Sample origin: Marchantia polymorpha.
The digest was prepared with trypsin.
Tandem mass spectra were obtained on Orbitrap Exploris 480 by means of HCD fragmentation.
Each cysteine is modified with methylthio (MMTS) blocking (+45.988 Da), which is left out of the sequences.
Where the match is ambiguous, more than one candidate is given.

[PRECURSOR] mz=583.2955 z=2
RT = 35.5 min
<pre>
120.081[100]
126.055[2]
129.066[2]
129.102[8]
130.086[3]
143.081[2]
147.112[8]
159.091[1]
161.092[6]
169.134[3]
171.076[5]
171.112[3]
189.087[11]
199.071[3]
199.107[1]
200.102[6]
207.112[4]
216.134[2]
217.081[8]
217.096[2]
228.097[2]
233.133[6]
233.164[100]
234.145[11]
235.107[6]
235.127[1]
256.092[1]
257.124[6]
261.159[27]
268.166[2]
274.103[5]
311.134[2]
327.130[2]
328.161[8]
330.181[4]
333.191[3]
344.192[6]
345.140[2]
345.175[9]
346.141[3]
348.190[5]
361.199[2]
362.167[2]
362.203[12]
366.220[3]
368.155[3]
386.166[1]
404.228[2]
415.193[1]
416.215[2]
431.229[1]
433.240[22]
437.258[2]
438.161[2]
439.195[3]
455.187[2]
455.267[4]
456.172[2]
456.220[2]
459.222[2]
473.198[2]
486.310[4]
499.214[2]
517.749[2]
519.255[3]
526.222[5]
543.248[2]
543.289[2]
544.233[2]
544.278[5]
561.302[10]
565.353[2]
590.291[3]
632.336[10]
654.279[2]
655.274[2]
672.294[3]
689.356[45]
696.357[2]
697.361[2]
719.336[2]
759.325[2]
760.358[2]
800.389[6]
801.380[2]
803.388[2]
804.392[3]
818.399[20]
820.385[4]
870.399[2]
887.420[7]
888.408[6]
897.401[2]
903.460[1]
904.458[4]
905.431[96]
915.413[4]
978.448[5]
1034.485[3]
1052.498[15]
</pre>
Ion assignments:
m/z 120.081: Imm-F
m/z 129.066: int(GA)
m/z 129.102: y1-H2O
m/z 130.086: y1-NH3
m/z 147.112: y1
m/z 189.087: int(SE-CO)
m/z 199.071: int(SE-H2O)
m/z 200.102: int(AQ)
m/z 207.112: int(FS-CO)
m/z 216.134: y2-H2O
m/z 217.081: int(SE)
m/z 217.096: int(FS-H2O)
m/z 233.164: a2
m/z 234.145: y2
m/z 235.107: int(FS)
m/z 256.092: int(SEG-H2O)
m/z 257.124: int(GAQ)
m/z 261.159: b2
m/z 274.103: int(SEG)
m/z 328.161: int(QAQ)
m/z 330.181: b3-H2O
m/z 344.192: y3-H2O
m/z 345.140: int(SEGA)
m/z 345.175: y3-NH3
m/z 348.190: b3
m/z 362.203: y3
m/z 386.166: int(EGAQ)
m/z 415.193: int(QAQS)
m/z 416.215: y4-NH3
m/z 433.240: y4
m/z 459.222: b4-H2O
m/z 517.749: y10-H2O++
m/z 543.289: y5-H2O
m/z 561.302: y5
m/z 632.336: y6
m/z 689.356: y7
m/z 800.389: y8-H2O
m/z 804.392: b8
m/z 818.399: y8
m/z 887.420: y9-H2O
m/z 888.408: y9-NH3
m/z 905.431: y9
m/z 915.413: b9-NH3
m/z 1034.485: y10-H2O
m/z 1052.498: y10
Rank 1: LFSEGAQAQSK
Confidence in the match: 99%
Modified residues: none | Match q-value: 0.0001 | Order taken from the database: none